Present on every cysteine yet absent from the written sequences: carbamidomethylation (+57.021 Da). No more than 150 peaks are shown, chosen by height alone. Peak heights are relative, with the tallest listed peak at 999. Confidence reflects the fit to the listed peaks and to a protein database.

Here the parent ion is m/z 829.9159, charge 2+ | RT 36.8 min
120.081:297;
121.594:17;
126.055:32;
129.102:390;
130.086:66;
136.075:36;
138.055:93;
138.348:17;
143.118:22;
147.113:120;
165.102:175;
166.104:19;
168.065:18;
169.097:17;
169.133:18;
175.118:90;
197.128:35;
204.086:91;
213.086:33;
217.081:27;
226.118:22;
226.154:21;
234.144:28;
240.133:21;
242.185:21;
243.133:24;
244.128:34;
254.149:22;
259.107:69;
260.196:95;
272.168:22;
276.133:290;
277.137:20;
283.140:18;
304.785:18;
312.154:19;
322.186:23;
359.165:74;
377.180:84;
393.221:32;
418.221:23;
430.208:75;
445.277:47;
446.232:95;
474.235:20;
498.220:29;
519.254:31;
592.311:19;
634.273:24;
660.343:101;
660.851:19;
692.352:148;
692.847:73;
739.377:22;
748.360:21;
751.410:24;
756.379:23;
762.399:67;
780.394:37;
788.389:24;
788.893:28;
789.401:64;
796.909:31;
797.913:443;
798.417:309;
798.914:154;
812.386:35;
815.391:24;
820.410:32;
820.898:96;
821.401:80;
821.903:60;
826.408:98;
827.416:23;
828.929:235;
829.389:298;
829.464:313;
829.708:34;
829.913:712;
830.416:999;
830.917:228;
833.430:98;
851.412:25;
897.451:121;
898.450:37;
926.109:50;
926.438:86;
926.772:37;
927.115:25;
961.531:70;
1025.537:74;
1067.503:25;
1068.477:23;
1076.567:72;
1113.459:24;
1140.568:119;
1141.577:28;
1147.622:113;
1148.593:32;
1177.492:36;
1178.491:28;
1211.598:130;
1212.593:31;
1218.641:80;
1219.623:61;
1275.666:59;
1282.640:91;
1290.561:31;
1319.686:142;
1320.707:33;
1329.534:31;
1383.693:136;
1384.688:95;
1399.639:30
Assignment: FQTAADKASFM(+15.99)GQLK
Certainty: 0.99
Modifications: oxidation on M11
Error: +2.3 ppm
Intensity explained: 66%
Cleavages seen: 13 of 14
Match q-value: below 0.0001
Organism: Nasonia vitripennis
Explained peaks: p^2+ iso1 830.42 | p^2+ 829.91 | p-64^2+ 797.91 | y1-18 129.10 | p-64^2+ iso1 798.42 | imm. F 120.08 | b2 276.13 | p^2+ iso2 830.92 | p-64^2+ iso2 798.91 | y13^2+ 692.35 | y13-64 1319.69 | y13 1383.69 | y11 1211.60 | y8 897.45 | y1 147.11 | y10 1140.57 | y7 826.41 | p-18^2+ 820.90 | y13 iso1 1384.69 | y2 260.20 | y12 1282.64 | b3 377.18 | p-18^2+ iso1 821.40 | y12-64 1218.64 | b4-18 430.21 | b3-18 359.17 | y9 1025.54 | y13^2+ iso1 692.85 | y10-64 1076.57 | b2-17 259.11 | y1-17 130.09 | p-18^2+ iso2 821.90 | y4 445.28 | y8 iso1 898.45 | internal-DK 244.13 | b5 519.25 | y11 iso1 1212.59 | b13 1399.64 | y10 iso1 1141.58 | b10 1067.50 | b6 634.27 | b8-18 815.39 | y14^2+ 756.38 | y7 iso1 827.42 | y6 739.38 | y2-18 242.19 | b2 iso1 277.14 | y5 592.31

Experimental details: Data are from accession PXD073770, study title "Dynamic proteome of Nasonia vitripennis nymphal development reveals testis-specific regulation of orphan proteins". The biological material was derived from Nasonia vitripennis. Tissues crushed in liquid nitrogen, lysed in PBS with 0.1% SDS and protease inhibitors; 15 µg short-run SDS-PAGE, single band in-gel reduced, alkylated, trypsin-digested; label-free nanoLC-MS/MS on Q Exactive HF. Digestion enzyme: trypsin. Spectra were acquired on Q Exactive HF.